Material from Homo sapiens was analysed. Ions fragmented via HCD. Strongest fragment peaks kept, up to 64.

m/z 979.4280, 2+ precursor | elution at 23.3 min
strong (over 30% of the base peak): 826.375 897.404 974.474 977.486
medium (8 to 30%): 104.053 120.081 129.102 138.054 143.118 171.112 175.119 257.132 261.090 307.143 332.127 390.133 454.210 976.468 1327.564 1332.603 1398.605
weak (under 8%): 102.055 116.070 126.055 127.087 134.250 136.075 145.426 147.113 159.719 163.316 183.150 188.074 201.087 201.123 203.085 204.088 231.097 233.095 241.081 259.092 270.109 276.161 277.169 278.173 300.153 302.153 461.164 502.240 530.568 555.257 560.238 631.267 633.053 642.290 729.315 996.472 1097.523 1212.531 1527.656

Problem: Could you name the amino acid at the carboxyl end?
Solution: The residue is lysine (K).

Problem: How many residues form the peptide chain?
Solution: Residue count: 18.

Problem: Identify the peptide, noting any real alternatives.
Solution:
1. VAMEEADDTVAPSSTFC[+57.0215]K, probability 0.99

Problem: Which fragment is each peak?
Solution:
ion	m/z
y7	826.375
y8	897.404
b2	171.112
M immonium	104.053
internal ME	261.090
y3	454.210
y2	307.143
y1-H2O	129.102
a2	143.118
internal MEE	390.133
y12	1327.564
internal AME	332.127
F immonium	120.081
y13	1398.605
y10	1097.523
b3	302.153
internal ME-CO	233.095
y4	555.257
y9	996.472
y14	1527.656
b6	631.267
internal TV	201.123
internal EE	259.092
y1	147.113
internal EE-H2O	241.081
y5	642.290
b5	560.238
y6	729.315
internal EE-CO	231.097
E immonium	102.055
internal AM	203.085
internal EA	201.087